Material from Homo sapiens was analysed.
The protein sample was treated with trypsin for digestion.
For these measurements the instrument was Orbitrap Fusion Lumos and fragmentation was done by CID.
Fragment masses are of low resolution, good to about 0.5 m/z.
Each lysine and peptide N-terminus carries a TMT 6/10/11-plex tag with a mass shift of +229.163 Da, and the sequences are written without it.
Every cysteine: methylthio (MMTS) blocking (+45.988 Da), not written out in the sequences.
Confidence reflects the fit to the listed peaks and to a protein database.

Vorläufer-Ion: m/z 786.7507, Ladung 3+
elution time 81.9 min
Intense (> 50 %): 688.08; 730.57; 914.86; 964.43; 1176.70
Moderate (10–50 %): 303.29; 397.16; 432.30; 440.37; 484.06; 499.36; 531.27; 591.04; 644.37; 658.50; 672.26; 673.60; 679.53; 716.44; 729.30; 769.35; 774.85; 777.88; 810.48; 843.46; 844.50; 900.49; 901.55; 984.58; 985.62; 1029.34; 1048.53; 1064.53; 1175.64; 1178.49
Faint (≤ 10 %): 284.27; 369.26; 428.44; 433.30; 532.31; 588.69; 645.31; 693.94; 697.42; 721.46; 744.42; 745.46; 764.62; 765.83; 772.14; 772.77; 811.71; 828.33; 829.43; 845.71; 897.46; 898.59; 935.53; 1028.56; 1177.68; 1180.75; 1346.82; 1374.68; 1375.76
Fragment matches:
303.29,y3
428.44,b2
432.30,y4
433.30,y4 M+1
499.36,b3
531.27,y5
591.04,b10 2+
644.37,y6
645.31,y6 M+1
679.53,b5-H2O or y12-NH3 2+
688.08,y12 2+
697.42,b5
729.30,b12 2+
765.83,y14-H2O 2+
774.85,y14 2+
810.48,b6
897.46,b7
898.59,b7 M+1
901.55,y8
914.86,b15 2+
964.43,b16 2+
984.58,b8
985.62,b8 M+1
1028.56,b17 2+
1064.53,b18 2+
1178.49,y10
1180.75,b10
1374.68,y12
1375.76,y12 M+1
Peptide matches:
- VVAPTISSPVCQEQLVEAGR | high
Monoisotopic mass: 2357.2286 Da
Backbone bonds with an ion: 13 of 19
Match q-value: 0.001
Precursor neutral mass: 2357.230 Da
Order taken from the database: V1-V2, P4-T5, P9-V10, C11-Q12, E13-Q14, G19-R20